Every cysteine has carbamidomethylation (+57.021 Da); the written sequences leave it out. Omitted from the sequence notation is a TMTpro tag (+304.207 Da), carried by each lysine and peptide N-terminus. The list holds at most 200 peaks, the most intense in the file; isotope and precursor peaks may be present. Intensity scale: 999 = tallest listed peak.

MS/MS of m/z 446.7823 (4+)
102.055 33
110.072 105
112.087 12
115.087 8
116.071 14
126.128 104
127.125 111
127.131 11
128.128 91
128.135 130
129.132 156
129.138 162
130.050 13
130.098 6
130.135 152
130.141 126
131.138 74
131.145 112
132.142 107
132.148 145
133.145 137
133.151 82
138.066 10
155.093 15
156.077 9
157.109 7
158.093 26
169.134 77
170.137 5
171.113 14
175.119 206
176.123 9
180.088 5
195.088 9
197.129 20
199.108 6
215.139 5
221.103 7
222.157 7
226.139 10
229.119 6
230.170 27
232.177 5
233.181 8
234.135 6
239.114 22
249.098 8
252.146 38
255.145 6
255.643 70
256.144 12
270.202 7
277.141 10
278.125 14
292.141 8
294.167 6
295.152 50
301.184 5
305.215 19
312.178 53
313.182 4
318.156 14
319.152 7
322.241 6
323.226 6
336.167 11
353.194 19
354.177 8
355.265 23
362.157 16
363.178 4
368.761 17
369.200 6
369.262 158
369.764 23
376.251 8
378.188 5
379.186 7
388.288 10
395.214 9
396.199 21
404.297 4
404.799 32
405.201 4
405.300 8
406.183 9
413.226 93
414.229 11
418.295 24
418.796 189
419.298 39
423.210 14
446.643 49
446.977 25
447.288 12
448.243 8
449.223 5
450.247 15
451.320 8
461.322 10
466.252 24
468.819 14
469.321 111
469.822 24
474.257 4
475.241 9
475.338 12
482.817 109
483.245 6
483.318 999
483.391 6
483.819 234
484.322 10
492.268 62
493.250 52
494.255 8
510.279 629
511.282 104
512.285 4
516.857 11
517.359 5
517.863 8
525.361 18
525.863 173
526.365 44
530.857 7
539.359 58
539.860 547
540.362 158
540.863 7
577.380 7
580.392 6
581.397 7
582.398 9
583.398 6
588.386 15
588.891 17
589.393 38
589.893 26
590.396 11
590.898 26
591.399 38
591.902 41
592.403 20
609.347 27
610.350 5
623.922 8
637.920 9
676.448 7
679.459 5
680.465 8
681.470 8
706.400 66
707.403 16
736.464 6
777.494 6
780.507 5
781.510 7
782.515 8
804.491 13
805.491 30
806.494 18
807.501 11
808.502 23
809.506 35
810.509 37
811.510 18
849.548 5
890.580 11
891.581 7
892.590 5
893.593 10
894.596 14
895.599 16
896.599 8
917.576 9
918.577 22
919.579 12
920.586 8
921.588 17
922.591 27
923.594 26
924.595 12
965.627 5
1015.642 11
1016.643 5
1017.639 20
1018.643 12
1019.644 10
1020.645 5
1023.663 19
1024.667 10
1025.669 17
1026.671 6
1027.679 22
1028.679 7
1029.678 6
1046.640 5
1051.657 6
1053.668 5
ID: KVELPVPTHR [0.99]
Mods: only the fixed ones | Chemical formula: C69[13C]14H140N18[15N]4O20 | Calculated mass: 1783.0965 Da | Precursor error: +2.0 ppm | Matched intensity: 74% | Bond coverage: 9 of 9 | From protein: Large ribosomal subunit protein uL4m (MRPL4, Q9BYD3) | Position in protein: 50-59 | Taxon: Homo sapiens | Observed mass: 1783.100 Da | Residues the ladder does not order: none
Peaks accounted for: imm(E) = 102.055, imm(H) = 110.072, imm(R-NH3) = 112.087, reporter ion = 126.128, reporter ion = 127.125, reporter ion = 127.131, reporter ion = 128.128, reporter ion = 128.135, reporter ion = 129.132, reporter ion = 129.138, reporter ion = 130.135, reporter ion = 130.141, reporter ion = 131.138, reporter ion = 131.145, reporter ion = 132.142, reporter ion = 132.148, reporter ion = 133.145, reporter ion = 133.151, y(1)-H2O = 157.109, y(1)-NH3 = 158.093, int. PV-CO = 169.134, int. PV-CO isotope = 170.137, int. PT-CO = 171.113, y(1) = 175.119, y(1) isotope = 176.123, int. PV = 197.129, int. PT = 199.108, int. TH-H2O = 221.103, int. VE = 229.119, int. TH = 239.114, y(4)++ = 255.643, y(4)++ isotope = 256.144, y(2)-H2O = 294.167, y(2)-NH3 = 295.152, tag ion = 305.215, y(2) = 312.178, y(2) isotope = 313.182, int. PTH-H2O = 318.156, int. PTH = 336.167, b(1)++ = 369.262, b(1)++ isotope = 369.764, y(3)-H2O = 395.214, y(3)-NH3 = 396.199, y(3) = 413.226, y(3) isotope = 414.229, b(2)++ = 418.796, b(2)++ isotope = 419.298, y(8)-NH3++ = 466.252, b(3)++ = 483.318, b(3)++ isotope = 483.819, b(3)++ 2nd isotope = 484.322, y(4)-H2O = 492.268, y(4)-NH3 = 493.250, y(4)-NH3 isotope = 494.255, y(4) = 510.279, y(4) isotope = 511.282, y(4) 2nd isotope = 512.285, b(4)-H2O++ = 530.857, b(4)++ = 539.860, b(4)++ isotope = 540.362, b(4)++ 2nd isotope = 540.863, b(5)++ = 588.386, b(5)++ isotope = 588.891, y(5) = 609.347, y(5) isotope = 610.350, b(6)++ = 637.920, y(6) = 706.400, y(6) isotope = 707.403, b(3) = 965.627

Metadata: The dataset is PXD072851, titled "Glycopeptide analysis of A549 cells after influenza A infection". Recorded for this sample: organism: Homo sapiens; influenza A virus; strain: A549; material: cells; fraction: F13. Cleavage enzyme: trypsin. For these spectra the fragmentation method was HCD.